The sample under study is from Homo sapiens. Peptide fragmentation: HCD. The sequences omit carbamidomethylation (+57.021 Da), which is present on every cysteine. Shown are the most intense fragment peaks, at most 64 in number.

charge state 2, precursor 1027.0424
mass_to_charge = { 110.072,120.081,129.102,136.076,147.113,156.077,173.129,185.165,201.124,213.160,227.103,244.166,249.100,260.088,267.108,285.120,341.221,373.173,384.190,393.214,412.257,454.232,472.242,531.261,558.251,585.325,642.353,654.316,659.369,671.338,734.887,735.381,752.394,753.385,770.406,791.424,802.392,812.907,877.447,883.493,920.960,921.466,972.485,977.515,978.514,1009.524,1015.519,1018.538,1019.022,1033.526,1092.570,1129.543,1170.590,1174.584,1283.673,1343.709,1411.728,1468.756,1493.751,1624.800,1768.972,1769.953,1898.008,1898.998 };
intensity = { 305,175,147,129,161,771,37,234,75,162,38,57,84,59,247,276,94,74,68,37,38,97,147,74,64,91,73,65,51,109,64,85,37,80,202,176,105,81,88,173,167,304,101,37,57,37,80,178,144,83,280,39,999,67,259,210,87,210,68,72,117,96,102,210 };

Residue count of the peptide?
A total of 19 residues.

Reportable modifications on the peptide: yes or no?
None.

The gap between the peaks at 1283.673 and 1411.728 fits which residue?
The gap equals 128.055 and corresponds to glutamine (Q), which has a residue mass of 128.059.

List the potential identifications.
VLSGDLGQLPTGIRDFVEH 0.99

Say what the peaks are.
| m/z | ion |
|---|---|
| 1170.590 | y10 |
| 156.077 | y1 |
| 110.072 | immonium H |
| 921.466 | y17(2+)+i |
| 285.120 | y2 |
| 1283.673 | y11 |
| 267.108 | y2-H2O |
| 185.165 | a2 |
| 1468.756 | y13 |
| 1898.998 | b18+i |
| 770.406 | b8 |
| 1018.538 | precursor-NH3(2+) |
| 791.424 | y14(2+) |
| 120.081 | immonium F |
| 883.493 | b9 |
| 920.960 | y17(2+) |
| 213.160 | b2 |
| 472.242 | b5 |
| 1768.972 | b17 |
| 802.392 | y6 |
| 1898.008 | b18 |
| 972.485 | y8 |
| 454.232 | b5-H2O |
| 585.325 | b6 |
| 877.447 | y16(2+) |
| 1411.728 | y12 |
| 753.385 | b8-NH3 |
| 201.124 | internal LS |
| 373.173 | internal LSGD |
| 531.261 | y4 |
| 642.353 | b7 |
| 384.190 | y3 |
| 734.887 | y13(2+) |
| 260.088 | internal SGD |
| 412.257 | internal LGQL |
| 752.394 | b8-H2O |
| 173.129 | internal LS-CO |
| 977.515 | y18(2+) |

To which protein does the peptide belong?
Phosphoenolpyruvate carboxykinase [GTP], mitochondrial (PCK2, Q16822), residues 32 to 50.

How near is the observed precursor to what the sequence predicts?
Expected m/z 1027.0393; deviation +3.0 ppm.

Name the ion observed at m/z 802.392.
m/z 802.392 is labelled y6, which refers to the last 6 residues (RDFVEH), charge 1+.

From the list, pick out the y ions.
y1, y2, y3, y4, y6, y8, y10, y11, y12, y13, y14, y16, y17 and y18.